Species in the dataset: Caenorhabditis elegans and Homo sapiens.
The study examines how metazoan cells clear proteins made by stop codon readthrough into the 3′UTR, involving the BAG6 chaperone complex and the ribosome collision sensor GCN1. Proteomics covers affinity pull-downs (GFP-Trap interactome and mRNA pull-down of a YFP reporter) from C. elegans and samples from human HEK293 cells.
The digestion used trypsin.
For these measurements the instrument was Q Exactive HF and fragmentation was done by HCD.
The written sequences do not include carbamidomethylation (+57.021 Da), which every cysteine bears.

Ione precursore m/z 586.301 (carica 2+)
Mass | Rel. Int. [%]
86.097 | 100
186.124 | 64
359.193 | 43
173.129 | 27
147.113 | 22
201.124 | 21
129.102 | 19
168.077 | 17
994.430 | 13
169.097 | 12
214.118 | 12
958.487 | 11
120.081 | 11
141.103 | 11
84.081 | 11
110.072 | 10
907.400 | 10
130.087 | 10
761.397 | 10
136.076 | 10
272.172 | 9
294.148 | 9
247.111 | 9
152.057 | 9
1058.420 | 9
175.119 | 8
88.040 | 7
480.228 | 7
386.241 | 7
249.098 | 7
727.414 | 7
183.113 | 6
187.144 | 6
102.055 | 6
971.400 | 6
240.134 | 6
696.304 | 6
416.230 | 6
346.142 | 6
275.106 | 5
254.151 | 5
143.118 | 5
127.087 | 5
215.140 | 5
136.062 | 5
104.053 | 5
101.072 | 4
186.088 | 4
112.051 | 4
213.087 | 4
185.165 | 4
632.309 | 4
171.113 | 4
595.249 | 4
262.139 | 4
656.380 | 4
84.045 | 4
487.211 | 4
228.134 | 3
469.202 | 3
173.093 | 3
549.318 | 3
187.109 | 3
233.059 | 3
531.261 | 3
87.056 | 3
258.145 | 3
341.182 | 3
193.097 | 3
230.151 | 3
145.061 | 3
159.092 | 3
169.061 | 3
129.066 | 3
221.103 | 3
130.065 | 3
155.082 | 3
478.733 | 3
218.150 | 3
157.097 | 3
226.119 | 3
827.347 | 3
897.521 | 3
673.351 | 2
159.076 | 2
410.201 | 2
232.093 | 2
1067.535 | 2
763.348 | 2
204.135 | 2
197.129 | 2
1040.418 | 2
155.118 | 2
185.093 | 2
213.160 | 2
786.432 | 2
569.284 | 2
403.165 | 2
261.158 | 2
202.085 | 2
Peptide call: NVGDLNSIPDK
Assignment confidence: 0.95
Runners-up: none close
PTMs: none
Calculated mass: 1170.5881 Da
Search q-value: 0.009
Neutral mass: 1170.587 Da
Peak identities:
* 84.081 = Imm-K-NH3
* 86.097 = Imm-L/I
* 87.056 = a1
* 88.040 = Imm-D
* 129.102 = y1-H2O
* 130.087 = y1-NH3
* 147.113 = y1
* 186.124 = a2
* 214.118 = b2
* 262.139 = y2
* 341.182 = y3-H2O
* 359.193 = y3
* 673.351 = y6
* 786.432 = y7
* 958.487 = y9
Probably co-isolated: ISGSMTDWM[+15.9949]K (2+, m/z 586.26): b2 201.124, b3 258.145, y2 294.148, y3 480.228, y5 696.304, y6 827.347, y8 971.400